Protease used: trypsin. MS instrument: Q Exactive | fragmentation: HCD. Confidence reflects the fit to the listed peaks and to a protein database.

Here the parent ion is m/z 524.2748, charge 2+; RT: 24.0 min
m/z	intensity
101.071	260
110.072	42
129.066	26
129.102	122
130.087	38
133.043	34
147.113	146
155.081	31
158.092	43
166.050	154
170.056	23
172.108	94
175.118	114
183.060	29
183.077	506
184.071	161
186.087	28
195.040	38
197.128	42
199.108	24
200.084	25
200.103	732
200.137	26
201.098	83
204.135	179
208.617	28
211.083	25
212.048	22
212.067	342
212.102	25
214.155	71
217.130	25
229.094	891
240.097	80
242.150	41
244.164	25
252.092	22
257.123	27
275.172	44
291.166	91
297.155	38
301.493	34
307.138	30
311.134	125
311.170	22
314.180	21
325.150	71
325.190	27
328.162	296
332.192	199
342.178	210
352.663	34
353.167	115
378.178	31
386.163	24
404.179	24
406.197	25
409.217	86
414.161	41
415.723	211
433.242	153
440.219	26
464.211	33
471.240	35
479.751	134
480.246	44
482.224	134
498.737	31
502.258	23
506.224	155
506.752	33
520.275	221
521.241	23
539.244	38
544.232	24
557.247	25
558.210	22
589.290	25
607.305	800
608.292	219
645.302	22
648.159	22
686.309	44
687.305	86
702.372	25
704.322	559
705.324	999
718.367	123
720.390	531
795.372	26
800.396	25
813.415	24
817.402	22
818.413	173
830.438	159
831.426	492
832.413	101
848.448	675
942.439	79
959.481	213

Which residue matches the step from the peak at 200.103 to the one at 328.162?
The step is 128.059; glutamine (Q) has residue mass 128.059 and matches it.

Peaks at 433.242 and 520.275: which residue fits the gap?
A difference of 87.033 is observed; it matches serine (S), residue mass 87.032.

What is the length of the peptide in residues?
Peptide length = 11 residues.

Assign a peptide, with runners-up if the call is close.
AQQLSSTGAGK
Assignment confidence: 99%

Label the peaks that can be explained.
mz,ion
147.11,y1
204.14,y2
275.17,y3
332.19,y4
433.24,y5
520.28,y6
607.31,y7
720.39,y8
848.45,y9
200.10,b2
328.16,b3
129.10,y1-18
130.09,y1-17
502.26,y6-18
589.29,y7-18
830.44,y9-18
831.43,y9-17
415.72,y9-18^2+
959.48,y10-17
479.75,y10-18^2+
480.25,y10-17^2+
183.08,b2-17
311.13,b3-17
172.11,a2
129.07,int. GA
186.09,int. GAG
214.16,int. QL-28
242.15,int. QL
257.12,int. QQ
101.07,imm Q

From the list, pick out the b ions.
b2 and b3.

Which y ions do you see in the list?
y1, y2, y3, y4, y5, y6, y7, y8 and y9.

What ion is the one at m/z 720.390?
m/z 720.390, ion y8, the last 8 residues (LSSTGAGK), charge 1+.